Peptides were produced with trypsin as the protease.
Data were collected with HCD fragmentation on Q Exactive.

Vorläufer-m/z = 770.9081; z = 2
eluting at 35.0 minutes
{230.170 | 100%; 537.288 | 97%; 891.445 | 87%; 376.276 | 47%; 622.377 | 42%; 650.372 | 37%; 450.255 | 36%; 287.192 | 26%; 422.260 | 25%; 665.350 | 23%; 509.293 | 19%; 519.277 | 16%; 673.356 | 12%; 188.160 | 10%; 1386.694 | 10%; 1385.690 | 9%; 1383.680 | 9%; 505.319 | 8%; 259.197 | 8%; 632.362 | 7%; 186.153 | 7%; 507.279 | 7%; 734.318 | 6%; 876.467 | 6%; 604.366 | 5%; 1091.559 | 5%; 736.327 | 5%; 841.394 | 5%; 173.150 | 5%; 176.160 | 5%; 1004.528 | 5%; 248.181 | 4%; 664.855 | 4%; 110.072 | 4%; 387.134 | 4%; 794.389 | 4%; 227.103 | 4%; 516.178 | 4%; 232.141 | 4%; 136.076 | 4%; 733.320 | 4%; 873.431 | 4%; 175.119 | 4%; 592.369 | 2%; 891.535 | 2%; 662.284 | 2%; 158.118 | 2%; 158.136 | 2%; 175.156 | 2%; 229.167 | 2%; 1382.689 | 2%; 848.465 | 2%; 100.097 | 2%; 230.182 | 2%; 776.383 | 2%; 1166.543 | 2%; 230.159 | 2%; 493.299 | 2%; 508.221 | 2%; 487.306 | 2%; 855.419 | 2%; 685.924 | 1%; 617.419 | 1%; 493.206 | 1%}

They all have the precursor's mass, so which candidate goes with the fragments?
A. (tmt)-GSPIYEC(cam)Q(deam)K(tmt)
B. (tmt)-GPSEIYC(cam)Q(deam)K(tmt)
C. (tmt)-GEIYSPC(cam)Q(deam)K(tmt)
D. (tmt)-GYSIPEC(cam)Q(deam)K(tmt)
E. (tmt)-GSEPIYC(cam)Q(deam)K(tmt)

The answer is D. The counts of b and y ions that match are 6 for A, 5 for B, 5 for C, 12 for D and 5 for E.

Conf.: 0.99
Annotation: {"y1": 376.276, "y2": 505.319, "y3": 665.350, "y4": 794.389, "y5": 891.445, "y6": 1004.528, "y7": 1091.559, "b1": 287.192, "b2": 450.255, "b3": 537.288, "b4": 650.372, "b6": 876.467, "y2-18": 487.306, "y4-18": 776.383, "y5-18": 873.431, "b3-18": 519.277, "b4-18": 632.362, "a1": 259.197, "a2": 422.260, "a3": 509.293, "a4": 622.377, "int PE": 227.103, "int PEC(cam)": 387.134, "int PEC(cam)Q(deam)": 516.178, "imm Y": 136.076, "whole tag": 230.170}